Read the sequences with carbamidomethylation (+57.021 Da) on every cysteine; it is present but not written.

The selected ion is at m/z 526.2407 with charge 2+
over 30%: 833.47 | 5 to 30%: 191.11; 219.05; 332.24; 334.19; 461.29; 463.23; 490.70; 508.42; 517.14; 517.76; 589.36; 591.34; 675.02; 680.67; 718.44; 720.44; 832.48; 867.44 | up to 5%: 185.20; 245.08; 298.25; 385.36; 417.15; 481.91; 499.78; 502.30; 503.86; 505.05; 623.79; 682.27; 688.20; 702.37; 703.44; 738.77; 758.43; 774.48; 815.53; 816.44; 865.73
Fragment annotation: 185.20 y1 +R(+10), 332.24 y2 +F, 461.29 y3 +E, 589.36 y4 +Q, 718.44 y5 +E, 833.47 y6 +D, 490.70 y7++ +F, 219.05 b2 +AF, 334.19 b3 +D, 463.23 b4 +E, 591.34 b5 +Q, 720.44 b6 +E, 867.44 b7 +F, 702.37 b6-H2O, 191.11 a2, 517.14 p-H2O++
Best candidate: AFDEQEFR(+10) (confidence 0.99)
Modified residues: a heavy SILAC label on R8
Precursor mass error: +2.1 ppm
Matched intensity: 73%
Backbone bonds with an ion: 7 of 7
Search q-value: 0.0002
Neutral mass: 1050.467 Da

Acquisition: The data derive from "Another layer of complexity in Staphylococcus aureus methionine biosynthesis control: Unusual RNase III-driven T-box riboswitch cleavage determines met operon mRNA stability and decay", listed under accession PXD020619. The sample is from Staphylococcus aureus subsp. aureus str. Newman. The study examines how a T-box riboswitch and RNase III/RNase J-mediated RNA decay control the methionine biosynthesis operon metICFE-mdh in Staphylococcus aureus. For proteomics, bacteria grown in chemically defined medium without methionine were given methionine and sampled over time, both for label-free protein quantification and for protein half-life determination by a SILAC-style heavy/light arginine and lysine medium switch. Digestion protease: trypsin. Fragment ions were generated by CID. Fragments were measured at unit resolution, so match them within 0.5 m/z.